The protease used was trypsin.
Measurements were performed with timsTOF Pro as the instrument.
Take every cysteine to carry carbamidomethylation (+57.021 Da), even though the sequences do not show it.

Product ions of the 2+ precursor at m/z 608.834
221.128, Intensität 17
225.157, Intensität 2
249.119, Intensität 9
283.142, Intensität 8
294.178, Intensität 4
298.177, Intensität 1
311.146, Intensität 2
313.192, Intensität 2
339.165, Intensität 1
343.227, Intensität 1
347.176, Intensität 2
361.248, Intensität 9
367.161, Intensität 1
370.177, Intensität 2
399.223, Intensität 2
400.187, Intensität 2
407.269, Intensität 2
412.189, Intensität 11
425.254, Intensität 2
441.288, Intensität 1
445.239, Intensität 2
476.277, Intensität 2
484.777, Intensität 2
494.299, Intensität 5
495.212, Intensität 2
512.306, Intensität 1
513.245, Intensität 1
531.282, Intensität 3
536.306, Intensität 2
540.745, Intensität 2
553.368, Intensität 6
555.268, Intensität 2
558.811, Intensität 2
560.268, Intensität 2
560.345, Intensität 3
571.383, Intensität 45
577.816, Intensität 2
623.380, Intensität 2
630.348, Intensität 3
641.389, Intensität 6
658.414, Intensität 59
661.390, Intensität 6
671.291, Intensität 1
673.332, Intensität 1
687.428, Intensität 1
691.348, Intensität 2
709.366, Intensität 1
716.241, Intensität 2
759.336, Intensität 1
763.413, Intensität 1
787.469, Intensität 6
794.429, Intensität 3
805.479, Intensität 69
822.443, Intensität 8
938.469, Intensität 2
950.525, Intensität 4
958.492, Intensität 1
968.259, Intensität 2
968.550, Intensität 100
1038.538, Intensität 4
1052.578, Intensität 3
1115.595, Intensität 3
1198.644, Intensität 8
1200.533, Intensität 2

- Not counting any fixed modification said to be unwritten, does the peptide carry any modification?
  Nope.

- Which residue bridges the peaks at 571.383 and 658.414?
  Gap: 87.031 | Match: serine (S) | Residue mass: 87.032

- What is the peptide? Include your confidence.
  TFYFSPITLK [firm, 99%]

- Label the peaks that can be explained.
  221.13	a2+
249.12	b2+
298.18	int SPI
361.25	y3+
399.22	int SPIT
412.19	b3+
484.78	y8++
553.37	y5-H2O+
571.38	y5+
641.39	y6-NH3+
658.41	y6+
787.47	y7-H2O+
805.48	y7+
950.53	y8-H2O+
968.55	y8+
1115.60	y9+

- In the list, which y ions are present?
  y3, y5, y6, y7, y8 and y9.

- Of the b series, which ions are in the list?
  b2 and b3.

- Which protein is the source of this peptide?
  DUF3078 domain-containing protein (BKM63_08610, A0A1J7BW74), residues 176 to 185 (shared; other genes: 1).